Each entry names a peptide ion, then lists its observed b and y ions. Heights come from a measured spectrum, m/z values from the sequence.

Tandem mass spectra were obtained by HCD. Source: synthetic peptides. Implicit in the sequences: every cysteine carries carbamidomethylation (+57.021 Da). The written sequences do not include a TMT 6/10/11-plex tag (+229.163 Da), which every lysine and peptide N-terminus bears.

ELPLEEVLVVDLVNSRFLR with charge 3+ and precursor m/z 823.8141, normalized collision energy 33
175.119 [37] <y1+>
288.203 [4] <y2+>
296.190 [1] <y4++>
339.706 [4] <y5++>
359.213 [46] <b1+>
396.727 [2] <y6++>
435.271 [9] <y3+>
446.262 [3] <y7++>
472.297 [53] <b2+>
502.804 [100] <y8++>
560.317 [5] <y9++>
569.350 [3] <b3+>
609.851 [5] <y10++>
659.385 [6] <y11++>
678.405 [4] <y5+>
682.434 [21] <b4+>
715.928 [7] <y12++>
765.462 [12] <y13++>
792.448 [6] <y6+>
811.476 [31] <b5+>
829.983 [11] <y14++>
891.516 [6] <y7+>
894.504 [6] <y15++>
940.519 [71] <b6+>
951.046 [5] <y16++>
999.573 [65] <y17++>
1004.600 [21] <y8+>
1018.085 [6] <b16++>
1039.587 [41] <b7+>
1056.115 [30] <y18++>
1091.620 [9] <b17++>
1119.627 [10] <y9+>
1148.162 [24] <b18++>
1152.671 [23] <b8+>
1218.695 [11] <y10+>
1251.740 [10] <b9+>
1317.764 [8] <y11+>
1350.808 [3] <b10+>
1430.848 [4] <y12+>
1465.835 [17] <b11+>
1529.916 [2] <y13+>

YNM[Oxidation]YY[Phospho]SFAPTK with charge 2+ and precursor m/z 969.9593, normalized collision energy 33
376.276 [26] <y1+>
393.234 [25] <b1+>
477.323 [5] <y2+>
507.276 [24] <b2+>
574.376 [100] <y3+>
645.413 [27] <y4+>
654.312 [6] <b3+>
792.482 [11] <y5+>
817.375 [5] <b4+>
879.514 [13] <y6+>
1060.405 [3] <b5+>
1122.543 [8] <y7+>
1147.437 [3] <b6+>
1285.607 [7] <y8+>
1294.505 [5] <b7+>
1365.542 [11] <b8+>
1432.642 [2] <y9+>
1546.685 [3] <y10+>

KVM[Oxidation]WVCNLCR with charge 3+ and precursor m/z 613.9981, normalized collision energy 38
175.119 [100] <y1+>
294.218 [61] <b1++>
335.150 [14] <y2+>
343.752 [55] <b2++>
417.270 [20] <b3++>
448.234 [12] <y3+>
510.309 [18] <b4++>
559.843 [16] <b5++>
562.277 [12] <y4+>
587.428 [18] <b1+>
639.859 [14] <b6++>
686.497 [6] <b2+>
696.880 [18] <b7++>
722.307 [43] <y5+>
821.376 [31] <y6+>
1007.455 [22] <y7+>
1392.753 [4] <b7+>